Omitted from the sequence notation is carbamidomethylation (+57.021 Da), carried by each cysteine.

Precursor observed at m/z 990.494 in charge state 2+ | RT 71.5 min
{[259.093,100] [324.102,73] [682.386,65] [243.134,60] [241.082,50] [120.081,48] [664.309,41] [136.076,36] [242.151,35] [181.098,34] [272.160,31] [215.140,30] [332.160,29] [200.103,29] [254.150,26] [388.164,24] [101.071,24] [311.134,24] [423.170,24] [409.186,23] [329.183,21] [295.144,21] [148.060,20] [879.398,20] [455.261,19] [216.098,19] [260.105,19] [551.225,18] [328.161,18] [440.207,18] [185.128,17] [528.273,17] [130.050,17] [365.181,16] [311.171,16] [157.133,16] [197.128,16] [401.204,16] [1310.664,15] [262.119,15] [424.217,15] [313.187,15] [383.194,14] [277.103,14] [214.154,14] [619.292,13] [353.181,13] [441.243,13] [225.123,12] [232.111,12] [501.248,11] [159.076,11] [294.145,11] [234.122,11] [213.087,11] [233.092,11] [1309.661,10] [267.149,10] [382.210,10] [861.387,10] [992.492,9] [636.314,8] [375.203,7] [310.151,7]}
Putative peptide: YCVQLSQIQAQISALEE (0.99)
Modified residues: only the fixed ones | Share of listed intensity explained: 42% | Cleavages seen: 8 of 16 | Source protein: Keratin, type I cytoskeletal 10 (KRT10, P13645) | Position in protein: 400-416 | Protein's organism: Homo sapiens | Precursor neutral mass: 1978.973 Da | Residues the ladder does not order: Y1-C2, S6-Q7, Q9-L15
Marked peaks:
101.071 → immonium Q
130.050 → y1-H2O
136.076 → immonium Y
148.060 → y1
254.150 → ISA-H2O internal
259.093 → y2-H2O
272.160 → ISA internal
277.103 → y2
311.171 → QLS-H2O internal
313.187 → IQA internal
324.102 → b2
328.161 → QAQ internal
329.183 → QLS internal
388.164 → CVQ internal
401.204 → SALE internal
423.170 → b3
441.243 → QIQA internal
501.248 → CVQL internal
551.225 → b4
636.314 → a5
664.309 → b5
861.387 → b7-H2O
879.398 → b7
992.492 → b8

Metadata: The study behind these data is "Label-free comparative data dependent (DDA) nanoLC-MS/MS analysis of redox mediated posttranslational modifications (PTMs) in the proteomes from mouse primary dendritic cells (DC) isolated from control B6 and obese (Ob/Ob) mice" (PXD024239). The sample was taken from Mus musculus. Proteolytic enzyme: trypsin. These spectra were measured on Q Exactive HF.